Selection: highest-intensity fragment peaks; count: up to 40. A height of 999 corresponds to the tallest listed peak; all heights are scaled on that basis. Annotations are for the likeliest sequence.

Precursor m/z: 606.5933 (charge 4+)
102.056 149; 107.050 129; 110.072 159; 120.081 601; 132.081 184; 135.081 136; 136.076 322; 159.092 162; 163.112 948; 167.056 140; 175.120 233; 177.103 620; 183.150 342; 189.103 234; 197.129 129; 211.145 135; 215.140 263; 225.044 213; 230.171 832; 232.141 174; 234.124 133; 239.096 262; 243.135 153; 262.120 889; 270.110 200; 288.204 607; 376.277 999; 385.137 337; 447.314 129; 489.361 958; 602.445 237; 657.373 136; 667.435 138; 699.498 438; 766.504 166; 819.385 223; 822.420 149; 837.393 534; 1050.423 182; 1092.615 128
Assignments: {"y1": 376.277, "y2": 489.361, "y3": 602.445, "y4": 699.498, "b2": 243.135, "b7": 1092.615, "y10-H2O^2": 657.373, "a1": 102.056, "a2": 215.140, "internal PGD": 270.110, "internal PGDD": 385.137, "imm. F": 120.081, "imm. Y": 136.076, "cleaved tag": 230.171}
First choice: ELLSK(tmt)YEFPGDDTPIIK(tmt), probability 0.90
Molecular formula: C107[13C]8H181N21[15N]2O33
Calculated mass: 2422.3401 Da
Error: +1.6 ppm
Share of listed intensity explained: 44%
Backbone bonds with an ion: 6 of 16
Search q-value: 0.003
Organism: Cupriavidus necator
Measured neutral mass: 2422.344 Da

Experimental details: Sample origin: Cupriavidus necator H16. Recorded for this sample: strain: H16; material: cells. Peptides were generated by digestion with trypsin. Measurements were performed with Q Exactive as the instrument. Peaks come from MaxQuant's processed lists, in which most multiply charged fragments are given as 1+.